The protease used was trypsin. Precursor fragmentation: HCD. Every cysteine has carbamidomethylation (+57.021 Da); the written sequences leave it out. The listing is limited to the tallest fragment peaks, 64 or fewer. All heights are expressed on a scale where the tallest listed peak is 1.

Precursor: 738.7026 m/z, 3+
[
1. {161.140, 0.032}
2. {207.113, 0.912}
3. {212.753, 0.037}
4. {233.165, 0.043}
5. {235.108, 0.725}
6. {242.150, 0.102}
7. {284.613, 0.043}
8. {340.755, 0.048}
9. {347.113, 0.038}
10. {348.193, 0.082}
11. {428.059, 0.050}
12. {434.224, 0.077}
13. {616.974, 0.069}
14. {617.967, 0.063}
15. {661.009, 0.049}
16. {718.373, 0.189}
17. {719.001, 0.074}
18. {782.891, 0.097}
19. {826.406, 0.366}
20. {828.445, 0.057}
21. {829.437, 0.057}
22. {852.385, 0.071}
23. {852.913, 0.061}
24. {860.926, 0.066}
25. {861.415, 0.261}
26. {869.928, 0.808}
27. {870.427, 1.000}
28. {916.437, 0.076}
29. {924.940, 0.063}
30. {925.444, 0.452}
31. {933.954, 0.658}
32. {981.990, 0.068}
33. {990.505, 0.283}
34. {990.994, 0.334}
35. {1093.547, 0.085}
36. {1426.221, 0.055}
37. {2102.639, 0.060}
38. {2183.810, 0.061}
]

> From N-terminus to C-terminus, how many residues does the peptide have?
19 residues long.

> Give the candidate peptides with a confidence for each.
SFIQSSELTQHQRTHTGEK
Probability: 0.99

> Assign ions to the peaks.
a2: 207.113
b2: 235.108
int IQ: 242.150
b3: 348.193
y4: 434.224
y12²⁺: 718.373
y13²⁺: 782.891
y14²⁺: 826.406
y15-H2O²⁺: 860.926
y15-NH3²⁺: 861.415
y15²⁺: 869.928
y15²⁺ iso1: 870.427
y16-H2O²⁺: 924.940
y16-NH3²⁺: 925.444
y16²⁺: 933.954
y17-NH3²⁺: 981.990
y17²⁺: 990.505
y9: 1093.547

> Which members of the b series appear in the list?
b2 and b3.

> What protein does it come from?
Zinc finger protein 629 (ZNF629, Q9UEG4), residues 326 to 344.